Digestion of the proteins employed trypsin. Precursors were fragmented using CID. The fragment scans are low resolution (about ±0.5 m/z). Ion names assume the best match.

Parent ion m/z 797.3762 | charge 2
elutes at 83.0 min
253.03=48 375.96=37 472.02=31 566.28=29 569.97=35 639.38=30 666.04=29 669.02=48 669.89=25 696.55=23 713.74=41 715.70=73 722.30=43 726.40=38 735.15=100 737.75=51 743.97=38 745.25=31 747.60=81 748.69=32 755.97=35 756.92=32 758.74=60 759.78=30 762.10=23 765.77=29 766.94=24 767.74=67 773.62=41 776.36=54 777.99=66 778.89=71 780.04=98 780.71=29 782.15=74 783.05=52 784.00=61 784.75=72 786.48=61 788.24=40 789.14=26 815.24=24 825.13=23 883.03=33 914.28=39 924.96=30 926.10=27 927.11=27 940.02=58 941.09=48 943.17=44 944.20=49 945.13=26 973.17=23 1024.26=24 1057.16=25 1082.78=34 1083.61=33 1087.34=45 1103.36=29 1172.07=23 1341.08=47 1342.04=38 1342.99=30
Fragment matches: {"253.03": "y2", "375.96": "b3", "569.97": "y5", "669.02": "y6", "669.89": "y6 iso1", "788.24": "parent-18(2+)", "883.03": "y8", "940.02": "y9", "1024.26": "b9", "1087.34": "y10"}
Possible sequences: {"FLDMFGDVVM[+15.9949]GIPH": "toss-up, 50%"}